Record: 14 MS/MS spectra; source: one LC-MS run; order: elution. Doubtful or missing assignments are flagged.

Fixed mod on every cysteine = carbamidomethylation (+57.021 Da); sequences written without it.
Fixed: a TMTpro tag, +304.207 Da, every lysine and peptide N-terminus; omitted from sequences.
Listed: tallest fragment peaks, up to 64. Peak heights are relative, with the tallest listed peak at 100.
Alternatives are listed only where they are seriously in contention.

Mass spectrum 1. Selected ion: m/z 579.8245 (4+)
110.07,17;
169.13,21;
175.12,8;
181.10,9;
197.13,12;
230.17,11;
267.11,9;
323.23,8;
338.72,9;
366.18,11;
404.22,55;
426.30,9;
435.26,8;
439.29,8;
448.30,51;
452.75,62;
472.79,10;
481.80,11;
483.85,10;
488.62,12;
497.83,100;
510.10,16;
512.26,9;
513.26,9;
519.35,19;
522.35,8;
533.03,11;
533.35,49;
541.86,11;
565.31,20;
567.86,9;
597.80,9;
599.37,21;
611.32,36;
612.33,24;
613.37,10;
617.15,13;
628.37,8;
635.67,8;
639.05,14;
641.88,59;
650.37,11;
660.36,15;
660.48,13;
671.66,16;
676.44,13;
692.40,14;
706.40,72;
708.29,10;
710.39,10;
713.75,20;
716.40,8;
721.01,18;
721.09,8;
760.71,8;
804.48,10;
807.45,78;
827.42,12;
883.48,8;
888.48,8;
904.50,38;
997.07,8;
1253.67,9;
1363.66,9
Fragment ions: y1 +R (175.12); y4 +EHA (512.26); y5 +V (611.32); y6 +V (710.39); y7 +P (807.45); y7(2+) (404.22); y8 +P (904.50); y8(2+) (452.75); b3(2+) +KGT (448.30); b4(2+) +V (497.83); b5(2+) +A (533.35); b6(2+) +C (613.37); b7(2+) +G (641.88); b8(2+) +E (706.40); b3-H2O(2+) (439.29); internal PV-CO (169.13); internal PV (197.13); internal EH (267.11); H immonium (110.07); y4 13C (513.26)
Hits: {"KGTVACGEPPVVEHAR picked at isotope +1": "almost certain, 99%"}
Bond coverage: 11 of 15
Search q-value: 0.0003
Protein match: Aggrecan core protein (ACAN, P16112)
Species: Homo sapiens
Neutral mass: 2315.269 Da (M+1 peak)

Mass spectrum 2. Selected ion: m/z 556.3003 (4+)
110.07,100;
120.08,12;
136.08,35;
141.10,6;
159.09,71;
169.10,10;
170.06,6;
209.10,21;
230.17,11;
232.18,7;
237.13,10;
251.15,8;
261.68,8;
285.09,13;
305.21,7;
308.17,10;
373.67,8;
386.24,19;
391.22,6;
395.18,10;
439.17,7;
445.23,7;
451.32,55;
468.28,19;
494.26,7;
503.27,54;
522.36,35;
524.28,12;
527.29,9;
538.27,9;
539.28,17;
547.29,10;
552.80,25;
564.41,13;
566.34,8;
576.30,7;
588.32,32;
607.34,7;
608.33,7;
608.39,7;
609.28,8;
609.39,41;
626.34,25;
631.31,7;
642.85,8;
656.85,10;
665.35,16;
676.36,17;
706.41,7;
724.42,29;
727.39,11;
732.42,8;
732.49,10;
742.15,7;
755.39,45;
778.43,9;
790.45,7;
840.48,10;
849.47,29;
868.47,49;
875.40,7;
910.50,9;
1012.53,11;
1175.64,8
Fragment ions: y1 +K (451.32); y2 +A (522.36); y2(2+) (261.68); y3 +S (609.39); y4 +N(+0.98) (724.42); y5 +W (910.50); y6(2+) +H (524.28); b1 +Y (468.28); b3 +SA (626.34); b4 +E (755.39); b5 +L (868.47); b6(2+) +H (503.27); b7(2+) +V (552.80); b8 +A (1175.64); b8(2+) (588.32); b9(2+) +H (656.85); y4-H2O (706.41); b3-H2O (608.33); b6-H2O(2+) (494.26); a4 (727.39); a5 (840.48); internal AH (209.10); internal HV (237.13); internal LH (251.15); internal HVA (308.17); internal AHW (395.18); internal HWN(+0.98) (439.17); internal HVAH (445.23); H immonium (110.07); Y immonium (136.08); W immonium (159.09); cleaved tag (305.21)
Hits: {"YSAELHVAHWN(+0.98)SAK": "almost certain, 99%"}
Bond coverage: 12 of 13
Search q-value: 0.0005
Protein match: Carbonic anhydrase 1 (CA1, P00915)
Species: Homo sapiens
Neutral mass: 2221.172 Da

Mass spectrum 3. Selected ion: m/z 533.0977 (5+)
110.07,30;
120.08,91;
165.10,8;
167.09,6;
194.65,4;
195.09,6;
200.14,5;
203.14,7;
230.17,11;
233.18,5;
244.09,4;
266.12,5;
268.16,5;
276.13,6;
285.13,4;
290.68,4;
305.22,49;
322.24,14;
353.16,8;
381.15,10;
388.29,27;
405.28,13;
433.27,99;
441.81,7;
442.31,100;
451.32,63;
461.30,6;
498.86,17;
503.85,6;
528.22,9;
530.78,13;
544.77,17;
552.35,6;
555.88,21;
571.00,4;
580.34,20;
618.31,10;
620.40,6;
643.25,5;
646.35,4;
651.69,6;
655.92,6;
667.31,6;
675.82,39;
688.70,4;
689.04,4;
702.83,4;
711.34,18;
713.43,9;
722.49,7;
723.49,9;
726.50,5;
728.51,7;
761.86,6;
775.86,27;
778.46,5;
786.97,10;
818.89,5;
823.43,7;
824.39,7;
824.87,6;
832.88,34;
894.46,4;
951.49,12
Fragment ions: y1 +K (451.32); y2(2+) +K (442.31); y3(2+) +I (498.86); y4(2+) +N (555.88); y5(2+) +E (620.40); y6(2+) +A (655.92); y7(2+) +D (713.43); y8(2+) +F (786.97); y12(3+) (651.69); b1 +Q (433.27); b2 +F (580.34); b4 +QD (823.43); b5 +A (894.46); b6 +G (951.49); b7(2+) +H (544.77); b8(2+) +F (618.31); b9(2+) +D (675.82); b10(2+) +A (711.34); b11(2+) +E (775.86); b12(2+) +N (832.88); y8-NH3(2+) (778.46); b9-NH3(2+) (667.31); b10-NH3(2+) (702.83); a1 (405.28); a2 (552.35); internal GH-CO (167.09); internal GH (195.09); internal QD (244.09); internal AGH (266.12); internal FQ (276.13); internal HF (285.13); internal DAGH (381.15); H immonium (110.07); F immonium (120.08); cleaved tag (305.22)
Hits: {"QFQDAGHFDAENIKK picked at isotope +1": "almost certain, 99%"}
Bond coverage: 14 of 14
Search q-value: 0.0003
Protein match: Spectrin alpha chain, non-erythrocytic 1 (SPTAN1, Q13813)
Species: Homo sapiens
Neutral mass: 2660.452 Da (M+1 peak)

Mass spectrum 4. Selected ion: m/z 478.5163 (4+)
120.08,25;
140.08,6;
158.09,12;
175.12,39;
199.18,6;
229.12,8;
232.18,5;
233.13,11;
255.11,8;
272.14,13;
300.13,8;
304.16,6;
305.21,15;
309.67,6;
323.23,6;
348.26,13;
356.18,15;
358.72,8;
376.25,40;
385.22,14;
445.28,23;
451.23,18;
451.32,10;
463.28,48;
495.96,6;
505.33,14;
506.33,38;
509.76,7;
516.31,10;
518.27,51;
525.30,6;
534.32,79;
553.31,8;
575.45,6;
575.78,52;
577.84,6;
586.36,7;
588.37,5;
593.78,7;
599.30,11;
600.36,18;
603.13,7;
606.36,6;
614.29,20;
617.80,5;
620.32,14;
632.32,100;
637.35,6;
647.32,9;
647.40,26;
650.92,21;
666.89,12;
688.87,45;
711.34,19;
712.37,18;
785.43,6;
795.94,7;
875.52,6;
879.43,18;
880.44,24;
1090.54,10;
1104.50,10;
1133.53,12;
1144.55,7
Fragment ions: y1 +R (175.12); y2 +E (304.16); y3 +F (451.23); y4 +Y (614.29); y5 +P (711.34); y5(2+) (356.18); y7 +PA (879.43); y8(2+) +R (518.27); y9(2+) +D (575.78); y10(2+) +I (632.32); y11(2+) +L (688.87); b1 +A (376.25); b2 +S (463.28); b3 +A (534.32); b4 +L (647.40); b6 +ID (875.52); b7(2+) +R (516.31); b9(2+) +PA (600.36); y1-NH3 (158.09); y8-NH3(2+) (509.76); y9-NH3 (1133.53); b2-H2O (445.28); a1 (348.26); a3 (506.33); precursor(3+) (637.35); internal ID (229.12); internal DR (272.14); internal IDR (385.22); F immonium (120.08); cleaved tag (305.21); y7 13C (880.44)
Hits: {"ASALIDRPAPYFER picked at isotope +1": "almost certain, 99%"}
Bond coverage: 12 of 13
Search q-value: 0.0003
Protein match: Band 4.1-like protein 3 (EPB41L3, Q9Y2J2)
Species: Homo sapiens
Neutral mass: 1910.036 Da (M+1 peak)

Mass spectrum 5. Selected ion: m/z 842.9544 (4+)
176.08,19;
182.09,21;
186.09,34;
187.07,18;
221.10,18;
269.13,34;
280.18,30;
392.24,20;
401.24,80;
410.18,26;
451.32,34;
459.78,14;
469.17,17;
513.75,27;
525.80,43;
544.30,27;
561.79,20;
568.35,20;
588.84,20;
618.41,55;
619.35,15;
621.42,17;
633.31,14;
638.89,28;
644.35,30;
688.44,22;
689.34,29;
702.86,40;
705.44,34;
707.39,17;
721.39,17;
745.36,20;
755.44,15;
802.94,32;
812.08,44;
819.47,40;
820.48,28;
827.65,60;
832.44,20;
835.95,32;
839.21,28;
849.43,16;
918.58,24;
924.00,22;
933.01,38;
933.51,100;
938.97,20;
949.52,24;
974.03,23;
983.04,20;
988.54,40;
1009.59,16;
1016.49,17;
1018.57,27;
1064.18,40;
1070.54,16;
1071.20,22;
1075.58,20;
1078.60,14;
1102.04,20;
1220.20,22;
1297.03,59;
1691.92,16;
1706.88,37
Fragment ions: y1 +K (451.32); y10(2+) (755.44); y11(2+) +Q (819.47); y13(2+) +PM (933.51); y14(2+) +V (983.04); y15(2+) +A (1018.57); y16(2+) +N (1075.58); b1 +S (392.24); b3 +LL (618.41); b4 +S (705.44); b6 +NV (918.58); y14-H2O(2+) (974.03)
Hits: {"SLLSNVEGDNAVPMQHNN(+0.98)RPTQPLK": "about even, 40%", "SLLSNVEGDNAVPMQHN(+0.98)NRPTQPLK": "less likely, 25%", "SLLSNVEGDNAVPMQHNNRPTQ(+0.98)PLK": "less likely, 10%"}
Same sequence; the site is what is uncertain.
Neutral mass: 3367.788 Da

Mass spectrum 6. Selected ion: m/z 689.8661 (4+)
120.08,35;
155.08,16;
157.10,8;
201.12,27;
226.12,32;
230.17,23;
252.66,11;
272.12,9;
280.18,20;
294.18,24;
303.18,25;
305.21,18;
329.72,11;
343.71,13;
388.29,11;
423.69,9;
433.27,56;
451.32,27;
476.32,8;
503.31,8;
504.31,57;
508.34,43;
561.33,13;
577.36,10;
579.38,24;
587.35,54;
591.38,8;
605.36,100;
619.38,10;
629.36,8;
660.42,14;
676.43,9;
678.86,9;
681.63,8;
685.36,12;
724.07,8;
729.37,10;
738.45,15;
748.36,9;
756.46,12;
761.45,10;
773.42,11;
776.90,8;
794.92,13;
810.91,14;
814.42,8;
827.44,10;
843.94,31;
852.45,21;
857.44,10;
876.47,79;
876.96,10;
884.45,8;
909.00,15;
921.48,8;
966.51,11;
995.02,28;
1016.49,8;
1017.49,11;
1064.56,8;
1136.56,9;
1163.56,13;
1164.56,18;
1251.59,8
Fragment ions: y1 +K (451.32); y2 +G (508.34); y4 +FT (756.46); y11(2+) (776.90); y12(2+) +T (827.44); y13(2+) +N (884.45); b1 +Q (433.27); b2 +A (504.31); b3 +T (605.36); b5 +VG (761.45); b6 +D (876.47); y3-H2O (591.38); y4-H2O (738.45); b3-H2O (587.35); a2 (476.32); a3 (577.36); precursor-H2O(4+) (685.36); internal TV (201.12); internal VGD (272.12); F immonium (120.08); cleaved tag (305.21)
Hits: {"QATVGDINTERP(+15.99)GMLD(-18.01)FTGK": "about even, 40%", "QATVGDINTERPGM(+15.99)LDFT(-18.01)GK": "less likely, 25%", "QATVGDINTERPGM(+15.99)LD(-18.01)FTGK": "less likely, 10%", "QATVGDINTE(-18.01)RPGM(+15.99)LDFTGK": "less likely, 5%"}
Same sequence; the site is what is uncertain.
Neutral mass: 2755.435 Da

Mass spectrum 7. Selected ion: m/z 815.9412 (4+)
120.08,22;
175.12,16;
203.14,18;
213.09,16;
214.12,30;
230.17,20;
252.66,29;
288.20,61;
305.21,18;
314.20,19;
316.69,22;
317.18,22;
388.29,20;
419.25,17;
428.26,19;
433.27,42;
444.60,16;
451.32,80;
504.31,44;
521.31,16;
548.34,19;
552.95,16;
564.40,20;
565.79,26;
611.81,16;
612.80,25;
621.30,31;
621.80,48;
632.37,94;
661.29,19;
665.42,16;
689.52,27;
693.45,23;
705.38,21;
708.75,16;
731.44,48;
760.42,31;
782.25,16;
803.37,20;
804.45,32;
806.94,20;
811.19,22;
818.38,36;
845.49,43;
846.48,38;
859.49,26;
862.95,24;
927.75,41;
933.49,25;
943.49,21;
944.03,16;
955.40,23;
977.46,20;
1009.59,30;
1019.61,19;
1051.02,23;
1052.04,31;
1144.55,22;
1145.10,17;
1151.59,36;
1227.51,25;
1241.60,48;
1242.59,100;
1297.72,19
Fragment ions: y1 +R (175.12); y2 +I (288.20); y7 (818.38); y11 (1144.55); y12 +P (1241.60); y12(2+) (621.30); y15(2+) +KPD (943.49); b1 +Q (433.27); b2 +A (504.31); b3 +Q (632.37); b4 +V (731.44); b5 +N (845.49); y12-NH3(2+) (612.80); internal DKPD (760.42); cleaved tag (305.21); y12(2+) 13C (621.80); y12 13C (1242.59)
Hits: {"QAQVNLTVVDKPDPPAGTPCASDIR picked at isotope +3": "highly likely, 85%"}
Bond coverage: 11 of 24
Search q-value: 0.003
Protein match: Myosin light chain kinase, smooth muscle (MYLK, Q15746)
Species: Homo sapiens
Neutral mass: 3259.736 Da (M+3 peak)

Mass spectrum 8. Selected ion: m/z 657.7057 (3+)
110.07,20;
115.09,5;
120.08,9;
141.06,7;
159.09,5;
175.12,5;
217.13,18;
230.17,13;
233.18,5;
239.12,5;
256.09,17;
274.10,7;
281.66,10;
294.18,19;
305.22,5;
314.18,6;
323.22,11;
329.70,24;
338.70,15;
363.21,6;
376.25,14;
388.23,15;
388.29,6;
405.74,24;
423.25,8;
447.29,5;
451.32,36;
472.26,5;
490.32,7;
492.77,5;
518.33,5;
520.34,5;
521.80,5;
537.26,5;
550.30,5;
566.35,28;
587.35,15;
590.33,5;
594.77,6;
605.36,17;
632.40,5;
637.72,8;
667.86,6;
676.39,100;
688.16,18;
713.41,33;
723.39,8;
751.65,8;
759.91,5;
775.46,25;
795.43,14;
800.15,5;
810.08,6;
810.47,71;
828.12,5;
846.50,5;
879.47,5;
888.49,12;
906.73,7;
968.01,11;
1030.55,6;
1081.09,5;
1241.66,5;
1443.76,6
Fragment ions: y1 +K (451.32); y2 +D (566.35); y3 +F (713.41); y4 +P (810.47); y4(2+) (405.74); b1 +A (376.25); b2 +A (447.29); b3 +A (518.33); b4 +S (605.36); b5 +A (676.39); b6 +V (775.46); b7 +A (846.50); b4-H2O (587.35); b9-H2O (1030.55); internal ADS-H2O (256.09); internal ADS (274.10); F immonium (120.08); cleaved tag (305.22)
Hits: {"AAASAVADSLPFDK": "almost certain, 99%"}
Bond coverage: 11 of 13
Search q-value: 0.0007
Protein match: Small ribosomal subunit protein mS31 (MRPS31, Q92665)
Species: Homo sapiens
Neutral mass: 1970.095 Da

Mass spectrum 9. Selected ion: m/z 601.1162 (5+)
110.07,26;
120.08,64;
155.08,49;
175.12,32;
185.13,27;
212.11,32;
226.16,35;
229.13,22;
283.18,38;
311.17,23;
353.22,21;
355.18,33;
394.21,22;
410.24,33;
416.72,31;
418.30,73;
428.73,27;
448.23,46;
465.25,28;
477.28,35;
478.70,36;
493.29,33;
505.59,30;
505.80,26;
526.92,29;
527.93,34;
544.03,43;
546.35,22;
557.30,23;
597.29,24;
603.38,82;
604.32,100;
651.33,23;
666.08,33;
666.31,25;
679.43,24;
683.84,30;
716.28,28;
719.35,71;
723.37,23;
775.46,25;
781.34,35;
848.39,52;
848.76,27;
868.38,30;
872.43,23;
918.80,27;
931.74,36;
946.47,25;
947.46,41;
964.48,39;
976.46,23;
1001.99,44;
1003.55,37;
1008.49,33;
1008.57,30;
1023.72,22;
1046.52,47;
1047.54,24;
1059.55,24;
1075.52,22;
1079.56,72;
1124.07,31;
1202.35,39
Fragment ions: y1 +R (175.12); y3 +CI (448.23); y5 +GV (604.32); y6 +D (719.35); y7 +E (848.39); y8 +V (947.46); y9 +V (1046.52); b1 +I (418.30); b3 +GQ (603.38); b6 +NCS (964.48); b6-H2O (946.47); b7-H2O (1059.55); internal PNV (311.17); internal PGVV (353.22)
Hits: {"IGQNCSIGPNVSLGPGVVVEDGVCIR picked at isotope +1": "highly likely, 90%"}
Bond coverage: 10 of 25
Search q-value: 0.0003
Protein match: Mannose-1-phosphate guanylyltransferase catalytic subunit beta (GMPPB, Q9Y5P6)
Species: Homo sapiens
Neutral mass: 3000.545 Da (M+1 peak)

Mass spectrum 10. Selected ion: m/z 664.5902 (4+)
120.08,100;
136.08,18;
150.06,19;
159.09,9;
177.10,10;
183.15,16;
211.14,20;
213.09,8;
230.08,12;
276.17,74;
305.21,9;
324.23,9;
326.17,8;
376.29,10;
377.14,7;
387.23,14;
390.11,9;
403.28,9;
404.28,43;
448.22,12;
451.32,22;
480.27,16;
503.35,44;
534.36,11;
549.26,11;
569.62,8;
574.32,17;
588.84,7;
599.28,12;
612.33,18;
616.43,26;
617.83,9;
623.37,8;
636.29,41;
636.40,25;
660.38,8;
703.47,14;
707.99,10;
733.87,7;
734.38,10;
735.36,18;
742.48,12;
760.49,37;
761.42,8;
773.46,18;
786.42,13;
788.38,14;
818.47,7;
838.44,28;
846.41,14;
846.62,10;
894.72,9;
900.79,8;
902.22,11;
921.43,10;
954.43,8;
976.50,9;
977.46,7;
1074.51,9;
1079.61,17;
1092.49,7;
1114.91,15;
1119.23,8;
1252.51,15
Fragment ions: y2 +TR (276.17); y4 +GD (448.22); y5 +T (549.26); y6 +S (636.29); y7 +V (735.36); y9 +NQ (977.46); y10 +D (1092.49); y11 +C (1252.51); y14(2+) +PLI (788.38); b1 +V (404.28); b2 +V (503.35); b3 +I (616.43); b4 +S (703.47); b5 +G (760.49); b8 +FGD (1079.61); b5-H2O (742.48); a1 (376.29); internal PL-CO (183.15); internal PL (211.14); internal DP (213.09); internal DN (230.08); internal PLI (324.23); internal DPL (326.17); internal GFGD (377.14); internal CDN (390.11); internal PLICD (599.28); F immonium (120.08); cleaved tag (305.21)
Hits: {"VVISGFGDPLICDNQVSTGDTR picked at isotope +1": "almost certain, 99%"}
Bond coverage: 14 of 21
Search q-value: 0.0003
Protein match: Agrin (AGRN, O00468)
Species: Homo sapiens
Neutral mass: 2654.332 Da (M+1 peak)

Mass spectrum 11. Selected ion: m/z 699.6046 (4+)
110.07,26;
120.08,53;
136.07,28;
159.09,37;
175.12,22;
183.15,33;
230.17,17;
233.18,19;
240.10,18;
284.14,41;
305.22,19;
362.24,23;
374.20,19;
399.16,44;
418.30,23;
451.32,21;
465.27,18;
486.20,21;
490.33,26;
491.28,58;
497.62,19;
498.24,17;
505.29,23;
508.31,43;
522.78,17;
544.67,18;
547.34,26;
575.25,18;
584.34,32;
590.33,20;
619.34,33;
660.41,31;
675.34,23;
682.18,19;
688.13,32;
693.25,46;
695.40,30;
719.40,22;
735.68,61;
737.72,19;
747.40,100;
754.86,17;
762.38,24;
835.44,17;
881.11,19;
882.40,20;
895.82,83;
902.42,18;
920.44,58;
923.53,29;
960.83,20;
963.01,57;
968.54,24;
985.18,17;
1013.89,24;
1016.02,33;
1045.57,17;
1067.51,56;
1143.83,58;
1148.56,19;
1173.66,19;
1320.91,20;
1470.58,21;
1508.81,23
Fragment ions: y1 +R (175.12); y6 (675.34); y7 +S (762.38); y9 +GT (920.44); y10 +F (1067.51); b1 +G (362.24); b2 +E (491.28); b3 +Q (619.34); b4 +Q (747.40); y9-H2O (902.42); y11-H2O (1148.56); a4 (719.40); internal PWD (399.16); internal SPWD (486.20); internal PWDV (498.24); F immonium (120.08); W immonium (159.09)
Hits: {"GEQQPISSPWDVVFGTSGSEVQR picked at isotope +1": "highly likely, 90%"}
Bond coverage: 9 of 22
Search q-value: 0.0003
Protein match: NHL repeat-containing protein 2 (NHLRC2, Q8NBF2)
Species: Homo sapiens
Neutral mass: 2794.389 Da (M+1 peak)

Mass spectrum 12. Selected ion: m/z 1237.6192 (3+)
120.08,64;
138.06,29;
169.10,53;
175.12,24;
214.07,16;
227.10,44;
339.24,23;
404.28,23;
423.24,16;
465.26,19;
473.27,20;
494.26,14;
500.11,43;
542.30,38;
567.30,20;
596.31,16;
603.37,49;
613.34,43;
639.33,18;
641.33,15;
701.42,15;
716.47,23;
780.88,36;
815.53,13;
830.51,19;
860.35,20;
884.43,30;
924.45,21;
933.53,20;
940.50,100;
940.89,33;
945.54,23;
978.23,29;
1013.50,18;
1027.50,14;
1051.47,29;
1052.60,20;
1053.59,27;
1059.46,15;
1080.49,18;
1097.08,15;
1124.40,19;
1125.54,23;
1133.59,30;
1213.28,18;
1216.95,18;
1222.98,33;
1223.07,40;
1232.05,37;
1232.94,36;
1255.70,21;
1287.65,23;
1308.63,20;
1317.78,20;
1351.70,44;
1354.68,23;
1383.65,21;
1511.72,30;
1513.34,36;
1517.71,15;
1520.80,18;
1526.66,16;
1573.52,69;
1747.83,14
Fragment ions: y1 +R (175.12); y5 (542.30); y6 +A (613.34); y9 +PMV (940.50); y10 +L (1053.59); y13 +GED (1354.68); b1 +V (404.28); b3 +QA (603.37); b4 +L (716.47); b5 +N (830.51); b6 +D (945.54); b8 +MG (1133.59); b10 +FA (1351.70); y6-NH3 (596.31); y15-H2O(2+) (780.88); y18-H2O(2+) (924.45); y26-H2O(2+) (1308.63); internal PEPAV (494.26); F immonium (120.08)
Hits: {"VQALNDMGFAPEPAVVMGHSGEDLPMVAPGNVR picked at isotope +1": "highly likely, 90%"}
Bond coverage: 13 of 32
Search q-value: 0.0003
Protein match: Neuronal cell adhesion molecule (NRCAM, Q92823)
Species: Homo sapiens
Neutral mass: 3709.836 Da (M+1 peak)

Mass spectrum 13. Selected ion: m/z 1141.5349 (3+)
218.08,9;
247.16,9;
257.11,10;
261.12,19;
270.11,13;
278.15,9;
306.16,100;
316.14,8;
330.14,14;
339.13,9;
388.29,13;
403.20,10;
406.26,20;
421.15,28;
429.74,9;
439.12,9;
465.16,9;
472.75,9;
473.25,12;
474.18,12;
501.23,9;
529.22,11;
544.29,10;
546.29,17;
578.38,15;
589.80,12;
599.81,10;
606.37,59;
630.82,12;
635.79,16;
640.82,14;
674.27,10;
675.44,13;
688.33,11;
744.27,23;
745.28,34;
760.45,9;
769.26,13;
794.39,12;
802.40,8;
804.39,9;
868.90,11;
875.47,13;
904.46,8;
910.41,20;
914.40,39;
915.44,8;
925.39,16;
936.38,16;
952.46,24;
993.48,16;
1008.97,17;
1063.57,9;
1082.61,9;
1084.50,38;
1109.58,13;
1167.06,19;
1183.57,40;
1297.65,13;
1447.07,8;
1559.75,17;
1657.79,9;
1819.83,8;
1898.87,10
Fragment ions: y2 +MR (306.16); y5 +CYD (744.27); y7 +GI (914.40); y9 +GL (1084.50); y10 +V (1183.57); b1 +T (406.26); b3 +LS (606.37); b5 +PG (760.45); b6 +D (875.47); b8 +SF (1109.58); b10 +ST (1297.65); b12 +FD (1559.75); a3 (578.38); internal PGD (270.11); internal PYC (421.15); internal CYD (439.12); y5 13C (745.28)
Hits: {"TLSPGDSFSTFDTPYCRVGLGICYDMR picked at isotope +3": "highly likely, 90%"}
Bond coverage: 12 of 26
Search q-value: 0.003
Protein match: Omega-amidase NIT2 (NIT2, Q9NQR4)
Species: Homo sapiens
Neutral mass: 3421.583 Da (M+3 peak)

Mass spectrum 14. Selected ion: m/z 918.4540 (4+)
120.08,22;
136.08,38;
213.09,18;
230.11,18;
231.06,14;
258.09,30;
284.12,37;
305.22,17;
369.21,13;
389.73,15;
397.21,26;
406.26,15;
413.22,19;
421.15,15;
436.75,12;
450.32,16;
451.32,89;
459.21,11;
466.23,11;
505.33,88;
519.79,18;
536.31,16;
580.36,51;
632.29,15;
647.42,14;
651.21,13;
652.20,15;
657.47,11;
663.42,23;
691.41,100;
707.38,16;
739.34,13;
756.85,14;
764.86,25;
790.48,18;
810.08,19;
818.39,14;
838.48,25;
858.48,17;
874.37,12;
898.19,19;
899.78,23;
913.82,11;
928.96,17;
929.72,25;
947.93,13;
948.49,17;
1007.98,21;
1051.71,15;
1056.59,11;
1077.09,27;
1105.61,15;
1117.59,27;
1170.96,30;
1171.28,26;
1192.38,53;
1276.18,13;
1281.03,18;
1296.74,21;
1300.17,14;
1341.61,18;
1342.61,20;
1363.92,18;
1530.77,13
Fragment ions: y1 +K (451.32); y2 +E (580.36); y6 (1056.59); b1 +T (406.26); b2 +V (505.33); b3 +W (691.41); b5 +PC (948.49); b8 +YDD (1341.61); y6-H2O(2+) (519.79); a3 (663.42); internal PDA (284.12); internal PDAL (397.21); internal PCY (421.15); internal SEIE (459.21); internal PCYDD (651.21); F immonium (120.08); Y immonium (136.08); cleaved tag (305.22); b8 13C (1342.61)
Hits: {"TVWPCYDDVSCTQPDALTSLFSEIEK picked at isotope +1": "highly likely, 90%"}
Bond coverage: 8 of 25
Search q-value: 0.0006
Protein match: Myotubularin-related protein 13 (SBF2, Q86WG5)
Species: Homo sapiens
Neutral mass: 3669.787 Da (M+1 peak)

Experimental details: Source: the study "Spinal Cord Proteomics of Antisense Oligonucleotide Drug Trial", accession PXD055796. Sample from Homo sapiens. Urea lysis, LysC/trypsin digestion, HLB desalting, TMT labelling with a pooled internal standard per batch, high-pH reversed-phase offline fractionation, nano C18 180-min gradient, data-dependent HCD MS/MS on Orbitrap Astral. Recorded for this sample: run type: fraction series; material: spinal cord tissue; extract: high-pH reversed-phase peptide fraction; fraction: 86. The enzyme used for digestion was trypsin. Acquisition: HCD on Orbitrap Astral.